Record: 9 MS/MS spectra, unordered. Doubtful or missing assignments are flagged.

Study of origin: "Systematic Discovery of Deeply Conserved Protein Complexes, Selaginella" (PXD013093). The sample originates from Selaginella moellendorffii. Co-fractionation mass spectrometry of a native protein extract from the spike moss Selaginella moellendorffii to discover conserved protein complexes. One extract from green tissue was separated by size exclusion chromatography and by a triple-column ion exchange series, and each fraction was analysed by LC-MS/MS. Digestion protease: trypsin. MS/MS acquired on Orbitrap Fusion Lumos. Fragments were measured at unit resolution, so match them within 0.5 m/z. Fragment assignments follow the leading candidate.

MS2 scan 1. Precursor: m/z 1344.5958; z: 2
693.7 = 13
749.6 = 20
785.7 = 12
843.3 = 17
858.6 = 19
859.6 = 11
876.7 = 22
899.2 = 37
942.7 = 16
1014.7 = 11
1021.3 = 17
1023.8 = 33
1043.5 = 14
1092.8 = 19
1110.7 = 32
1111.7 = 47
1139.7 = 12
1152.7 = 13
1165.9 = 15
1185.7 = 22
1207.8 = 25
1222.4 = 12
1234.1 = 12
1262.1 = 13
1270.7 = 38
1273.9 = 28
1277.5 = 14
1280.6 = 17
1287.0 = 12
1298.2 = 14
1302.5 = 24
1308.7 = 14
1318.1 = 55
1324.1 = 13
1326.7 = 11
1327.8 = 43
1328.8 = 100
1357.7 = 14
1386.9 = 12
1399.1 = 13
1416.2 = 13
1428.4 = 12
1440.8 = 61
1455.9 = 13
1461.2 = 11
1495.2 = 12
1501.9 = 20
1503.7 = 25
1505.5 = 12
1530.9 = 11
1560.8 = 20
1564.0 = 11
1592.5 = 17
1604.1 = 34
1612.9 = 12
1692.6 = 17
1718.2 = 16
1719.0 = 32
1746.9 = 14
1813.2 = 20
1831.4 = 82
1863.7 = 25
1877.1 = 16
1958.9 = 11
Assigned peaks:
876.7,y8+
1023.8,y9+
1110.7,y10+
1273.9,y11+
1386.9,y12+
1501.9,y13+
1718.2,y15+
858.6,b8+
1560.8,b14-H2O+
1092.8,y10-H2O+ or y19-H2O++
1813.2,b16+ or y16-H2O+
859.6,b8+ 13C
Call: GWGGEIEELDTDLYSFQAWDGSGR
Confidence: 0.90
Modifications: none
Elemental formula: C119H166N30O42
Share of listed intensity explained: 18%
Measured neutral mass: 2687.177 Da

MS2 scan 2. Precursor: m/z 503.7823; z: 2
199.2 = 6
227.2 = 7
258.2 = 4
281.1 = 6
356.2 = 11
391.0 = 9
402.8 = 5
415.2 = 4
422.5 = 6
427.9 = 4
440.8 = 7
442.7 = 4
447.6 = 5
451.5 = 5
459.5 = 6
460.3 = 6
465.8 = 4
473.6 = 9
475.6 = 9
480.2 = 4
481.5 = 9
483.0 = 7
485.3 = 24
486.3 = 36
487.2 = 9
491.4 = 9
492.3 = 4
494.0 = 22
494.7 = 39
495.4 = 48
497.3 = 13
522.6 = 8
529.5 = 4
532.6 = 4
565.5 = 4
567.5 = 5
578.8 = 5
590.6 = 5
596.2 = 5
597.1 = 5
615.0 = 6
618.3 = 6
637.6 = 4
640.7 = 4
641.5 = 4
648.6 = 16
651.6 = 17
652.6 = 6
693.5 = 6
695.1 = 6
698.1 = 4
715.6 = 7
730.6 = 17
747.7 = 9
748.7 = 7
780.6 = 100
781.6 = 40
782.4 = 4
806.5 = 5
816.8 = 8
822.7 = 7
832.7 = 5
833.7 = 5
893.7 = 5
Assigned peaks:
451.5,y3+
522.6,y4+
651.6,y5+
780.6,y6+
391.0,y6++
227.2,b2+
356.2,b3+
485.3,b4+
832.7,b7+
199.2,a2+
494.7,precursor-H2O++
652.6,y5+ 13C
781.6,y6+ 13C
Call: IIEEAYLR
Confidence: 0.99
Modifications: none
Elemental formula: C46H75N11O14
Share of listed intensity explained: 40%
Measured neutral mass: 1005.550 Da

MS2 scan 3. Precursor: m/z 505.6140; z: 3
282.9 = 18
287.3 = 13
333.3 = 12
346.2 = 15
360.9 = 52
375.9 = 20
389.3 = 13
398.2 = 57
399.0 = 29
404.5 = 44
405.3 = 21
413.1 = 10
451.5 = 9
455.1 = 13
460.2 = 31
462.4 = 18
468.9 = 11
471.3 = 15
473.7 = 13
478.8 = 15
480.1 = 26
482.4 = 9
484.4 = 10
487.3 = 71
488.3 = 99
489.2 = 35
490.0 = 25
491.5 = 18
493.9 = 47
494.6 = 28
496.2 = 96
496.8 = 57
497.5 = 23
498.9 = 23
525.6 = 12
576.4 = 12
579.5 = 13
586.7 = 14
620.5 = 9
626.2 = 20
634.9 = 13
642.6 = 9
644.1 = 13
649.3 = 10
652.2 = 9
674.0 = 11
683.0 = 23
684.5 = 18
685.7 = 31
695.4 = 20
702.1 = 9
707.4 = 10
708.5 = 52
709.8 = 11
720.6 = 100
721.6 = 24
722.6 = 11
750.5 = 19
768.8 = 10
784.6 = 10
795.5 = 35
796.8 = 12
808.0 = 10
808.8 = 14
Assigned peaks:
720.6,y6+
360.9,y6++
404.5,y7++
620.5,y11++
460.2,b4+
708.5,b6+
795.5,b7+
398.2,b7++
721.6,y6+ 13C
Call: KFAITFSPEFVTK
Confidence: 0.95
Modifications: none
Elemental formula: C74H111N15O19
Share of listed intensity explained: 26%
Measured neutral mass: 1513.820 Da

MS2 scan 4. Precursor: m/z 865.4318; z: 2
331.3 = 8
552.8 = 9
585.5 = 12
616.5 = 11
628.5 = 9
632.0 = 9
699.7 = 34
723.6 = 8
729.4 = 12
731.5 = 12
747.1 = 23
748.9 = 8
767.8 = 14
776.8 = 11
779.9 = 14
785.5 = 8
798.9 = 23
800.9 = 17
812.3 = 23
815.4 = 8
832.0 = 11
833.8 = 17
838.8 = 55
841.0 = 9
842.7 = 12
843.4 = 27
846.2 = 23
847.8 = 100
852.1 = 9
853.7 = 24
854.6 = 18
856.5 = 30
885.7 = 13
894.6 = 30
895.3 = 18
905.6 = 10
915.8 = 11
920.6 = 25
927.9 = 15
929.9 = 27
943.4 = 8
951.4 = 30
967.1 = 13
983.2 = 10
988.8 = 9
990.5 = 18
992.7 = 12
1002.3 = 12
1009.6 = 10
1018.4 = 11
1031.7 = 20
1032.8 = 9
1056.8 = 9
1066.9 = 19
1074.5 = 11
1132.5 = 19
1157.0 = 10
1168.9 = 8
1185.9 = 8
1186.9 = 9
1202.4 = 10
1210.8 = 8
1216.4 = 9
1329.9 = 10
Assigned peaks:
628.5,y5+
699.7,y6+
798.9,y7+
927.9,y8+
1056.8,y9+
1185.9,y10+
1031.7,b10+
1329.9,b13+
785.5,b8-H2O+
1032.8,b10+ 13C
Call: DGLGSDEEEVANLLLR
Confidence: 0.90
Modifications: none
Elemental formula: C72H120N20O29
Share of listed intensity explained: 14%
Measured neutral mass: 1728.849 Da

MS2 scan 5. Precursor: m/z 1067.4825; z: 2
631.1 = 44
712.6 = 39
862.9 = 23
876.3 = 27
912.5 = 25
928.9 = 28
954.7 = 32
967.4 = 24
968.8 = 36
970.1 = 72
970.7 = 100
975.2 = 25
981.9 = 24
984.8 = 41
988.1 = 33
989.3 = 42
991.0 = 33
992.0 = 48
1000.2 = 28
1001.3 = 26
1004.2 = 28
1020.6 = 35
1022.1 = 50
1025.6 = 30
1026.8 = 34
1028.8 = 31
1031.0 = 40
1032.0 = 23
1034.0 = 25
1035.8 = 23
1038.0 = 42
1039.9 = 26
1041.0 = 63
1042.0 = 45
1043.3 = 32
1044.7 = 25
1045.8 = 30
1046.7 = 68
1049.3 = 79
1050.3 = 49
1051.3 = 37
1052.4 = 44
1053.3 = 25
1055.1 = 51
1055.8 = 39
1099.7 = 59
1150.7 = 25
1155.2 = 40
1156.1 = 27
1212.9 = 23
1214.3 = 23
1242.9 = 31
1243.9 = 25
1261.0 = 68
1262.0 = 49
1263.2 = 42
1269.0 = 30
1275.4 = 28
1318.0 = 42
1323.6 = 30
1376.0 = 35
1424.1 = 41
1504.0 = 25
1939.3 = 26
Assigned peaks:
1099.7,y10+
1212.9,y11+
1150.7,b10+
967.4,y9-NH3+
Call: NLDTSLDYLDGGENDAFFK
Confidence: 0.60
Measured neutral mass: 2132.950 Da

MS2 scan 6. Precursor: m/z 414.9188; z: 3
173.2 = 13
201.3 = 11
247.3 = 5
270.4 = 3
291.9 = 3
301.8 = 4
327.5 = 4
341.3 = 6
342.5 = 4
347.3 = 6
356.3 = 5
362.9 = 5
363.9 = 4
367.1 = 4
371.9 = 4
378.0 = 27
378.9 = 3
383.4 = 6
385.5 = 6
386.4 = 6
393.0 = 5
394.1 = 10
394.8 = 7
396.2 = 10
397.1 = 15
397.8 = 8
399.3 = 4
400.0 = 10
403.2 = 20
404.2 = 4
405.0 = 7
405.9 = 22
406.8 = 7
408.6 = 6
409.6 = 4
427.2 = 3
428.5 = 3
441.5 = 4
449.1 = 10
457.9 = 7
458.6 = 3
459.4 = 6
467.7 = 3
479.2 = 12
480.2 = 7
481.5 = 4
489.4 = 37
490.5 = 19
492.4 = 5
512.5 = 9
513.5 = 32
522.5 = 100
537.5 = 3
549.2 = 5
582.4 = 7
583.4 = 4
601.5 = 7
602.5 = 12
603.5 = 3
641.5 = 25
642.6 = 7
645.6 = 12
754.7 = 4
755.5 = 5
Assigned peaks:
347.3,y3+
489.4,y5+
602.5,y6+
270.4,b2+
383.4,b3+
512.5,b4+
641.5,b5+
754.7,b6+
378.0,b6++
449.1,b8++
603.5,y6+ 13C
642.6,b5+ 13C
Call: RLIEELAAVTK
Confidence: 0.95
Modifications: none
Elemental formula: C55H99N15O17
Share of listed intensity explained: 24%
Measured neutral mass: 1241.735 Da

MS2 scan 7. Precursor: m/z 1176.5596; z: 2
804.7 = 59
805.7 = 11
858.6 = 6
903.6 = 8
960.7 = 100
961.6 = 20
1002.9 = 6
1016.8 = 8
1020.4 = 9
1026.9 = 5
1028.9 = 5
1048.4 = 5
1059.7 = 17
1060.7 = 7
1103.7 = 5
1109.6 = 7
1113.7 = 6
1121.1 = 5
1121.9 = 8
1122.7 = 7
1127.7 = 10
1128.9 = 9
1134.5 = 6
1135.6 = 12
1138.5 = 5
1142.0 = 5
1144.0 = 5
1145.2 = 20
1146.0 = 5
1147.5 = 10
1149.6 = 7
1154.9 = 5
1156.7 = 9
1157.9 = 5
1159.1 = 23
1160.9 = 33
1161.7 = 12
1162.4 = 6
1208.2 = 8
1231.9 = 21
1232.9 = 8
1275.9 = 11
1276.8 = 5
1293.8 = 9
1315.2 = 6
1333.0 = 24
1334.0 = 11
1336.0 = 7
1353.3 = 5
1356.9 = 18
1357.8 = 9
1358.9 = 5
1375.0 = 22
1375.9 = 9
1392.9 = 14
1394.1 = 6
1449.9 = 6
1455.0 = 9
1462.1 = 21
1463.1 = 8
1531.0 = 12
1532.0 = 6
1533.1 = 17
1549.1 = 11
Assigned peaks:
804.7,y7+
903.6,y8+
960.7,y9+
1059.7,y10+
1160.9,y11+
1231.9,y12+
1333.0,y13+
1462.1,y14+
1533.1,y15+
1020.4,b10+
1293.8,b13+
1392.9,b14+
1449.9,b15+
1549.1,b16+
1103.7,b11-H2O+
1275.9,b13-H2O+
1375.0,b14-H2O+
1531.0,b16-H2O+
805.7,y7+ 13C
961.6,y9+ 13C
1060.7,y10+ 13C
1161.7,y11+ 13C
1232.9,y12+ 13C
1334.0,y13+ 13C
1375.9,b14-H2O+ 13C
1394.1,b14+ 13C
1463.1,y14+ 13C
Call: VATESNM[Oxidation]AAETATVGVWIDAGSR
Confidence: 0.90
Modifications: oxidation on M7
Elemental formula: C98H158N28O37S
Share of listed intensity explained: 63%
Measured neutral mass: 2351.105 Da

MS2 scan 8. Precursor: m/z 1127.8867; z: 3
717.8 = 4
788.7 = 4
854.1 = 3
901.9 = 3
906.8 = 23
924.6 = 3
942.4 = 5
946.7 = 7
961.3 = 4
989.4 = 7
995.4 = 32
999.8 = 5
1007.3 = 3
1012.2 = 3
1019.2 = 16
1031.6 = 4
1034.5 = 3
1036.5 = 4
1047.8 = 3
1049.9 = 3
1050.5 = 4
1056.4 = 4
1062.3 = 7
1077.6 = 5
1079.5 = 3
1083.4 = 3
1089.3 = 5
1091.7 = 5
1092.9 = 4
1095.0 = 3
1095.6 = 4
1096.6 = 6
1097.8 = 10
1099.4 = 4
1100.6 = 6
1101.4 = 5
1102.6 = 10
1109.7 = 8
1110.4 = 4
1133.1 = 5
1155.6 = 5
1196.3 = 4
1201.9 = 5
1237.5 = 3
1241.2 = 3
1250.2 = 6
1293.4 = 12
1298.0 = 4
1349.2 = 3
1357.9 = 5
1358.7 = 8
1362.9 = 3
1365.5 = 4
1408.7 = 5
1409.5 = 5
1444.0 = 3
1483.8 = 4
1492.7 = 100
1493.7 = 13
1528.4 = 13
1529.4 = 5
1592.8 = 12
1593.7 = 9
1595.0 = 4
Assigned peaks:
1201.9,y12+
1097.8,y22++
1155.6,y23++
1293.4,y26++
1357.9,y27++
1492.7,y30++
995.4,y30+++
1019.2,y31+++
Call: VVEAPATESTSDSSGSSETDKDAQTIAISASLVK
Confidence: 0.90
Modifications: none
Elemental formula: C139H233N37O60
Share of listed intensity explained: 38%
Measured neutral mass: 3380.638 Da

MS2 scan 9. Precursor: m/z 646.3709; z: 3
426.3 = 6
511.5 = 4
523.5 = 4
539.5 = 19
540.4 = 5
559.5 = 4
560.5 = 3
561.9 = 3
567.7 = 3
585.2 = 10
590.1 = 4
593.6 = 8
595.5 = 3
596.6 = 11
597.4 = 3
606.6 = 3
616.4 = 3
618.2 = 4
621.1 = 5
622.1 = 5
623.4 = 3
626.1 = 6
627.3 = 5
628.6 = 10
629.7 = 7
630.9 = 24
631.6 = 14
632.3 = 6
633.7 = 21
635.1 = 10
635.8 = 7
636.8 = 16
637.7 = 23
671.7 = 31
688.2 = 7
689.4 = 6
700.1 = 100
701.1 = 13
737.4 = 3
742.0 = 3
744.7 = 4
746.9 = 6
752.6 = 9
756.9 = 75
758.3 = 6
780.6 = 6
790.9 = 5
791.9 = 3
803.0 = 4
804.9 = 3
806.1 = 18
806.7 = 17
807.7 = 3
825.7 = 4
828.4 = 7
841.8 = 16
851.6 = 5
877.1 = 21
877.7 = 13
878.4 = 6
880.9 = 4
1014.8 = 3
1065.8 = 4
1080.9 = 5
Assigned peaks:
593.6,y10++
671.7,y12++
700.1,y13++
756.9,y14++
806.1,y15++
841.8,y16++
877.1,y17++
426.3,b5+
539.5,b6+
596.6,b7+
752.6,b9+
585.2,y17+++ or y10-NH3++
540.4,b6+ 13C
597.4,b7+ 13C
Call: LAAAVLGGVDNIWIKPGSR
Confidence: 0.90
Modifications: none
Elemental formula: C88H145N25O24
Share of listed intensity explained: 50%
Protein match: rRNA 2'-O-methyltransferase fibrillarin (SELMODRAFT_171051, D8RFP8)
Measured neutral mass: 1936.091 Da